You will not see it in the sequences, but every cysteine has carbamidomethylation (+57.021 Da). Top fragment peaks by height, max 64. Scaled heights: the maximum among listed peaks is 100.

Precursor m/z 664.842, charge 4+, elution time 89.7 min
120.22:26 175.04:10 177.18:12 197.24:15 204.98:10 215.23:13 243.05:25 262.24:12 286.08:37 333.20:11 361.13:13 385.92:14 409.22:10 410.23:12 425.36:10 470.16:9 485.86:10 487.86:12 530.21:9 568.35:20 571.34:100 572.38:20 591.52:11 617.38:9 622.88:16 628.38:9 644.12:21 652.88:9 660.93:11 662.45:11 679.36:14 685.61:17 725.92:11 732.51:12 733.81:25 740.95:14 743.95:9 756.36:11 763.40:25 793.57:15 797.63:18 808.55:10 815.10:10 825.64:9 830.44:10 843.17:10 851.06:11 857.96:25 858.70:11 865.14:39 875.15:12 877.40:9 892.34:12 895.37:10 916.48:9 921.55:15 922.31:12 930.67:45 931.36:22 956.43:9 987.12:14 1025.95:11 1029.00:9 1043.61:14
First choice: EKEADQAAVDAMRAELMLLPIEGR (99%)
Modified residues: none
Formula: C112H190N32O38S2
Monoisotopic mass: 2655.3360 Da
Protein: Fructose-1,6-bisphosphatase (glpX, A0A1S1NZH6)
Organism: Methylorubrum extorquens
Order not shown by the fragments: E1-V9, D10-A14, P20-I21, E22-G23
Peak assignments: y1 (175.04); y3 (361.13); y5 (571.34); y5^2 (286.08); y7 (797.63); y15^2 (857.96); b14^2 (743.95); b15^2 (808.55); b16^2 (865.14); b17^2 (930.67); b18^2 (987.12); b19^2 (1043.61); y5+i (572.38)

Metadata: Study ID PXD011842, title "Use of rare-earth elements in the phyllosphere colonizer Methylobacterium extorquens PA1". Organism(s): Methylorubrum extorquens PA1. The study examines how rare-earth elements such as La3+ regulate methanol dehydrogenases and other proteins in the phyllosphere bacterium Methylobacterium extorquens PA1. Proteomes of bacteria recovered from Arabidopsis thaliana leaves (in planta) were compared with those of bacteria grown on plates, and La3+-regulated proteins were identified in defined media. Conditions of this sample: strain: PA1; material: bacterial cells. The protease here was trypsin. The instrument was Orbitrap Fusion, and the fragmentation method was HCD. MS2 resolution: low (0.5 m/z tolerance).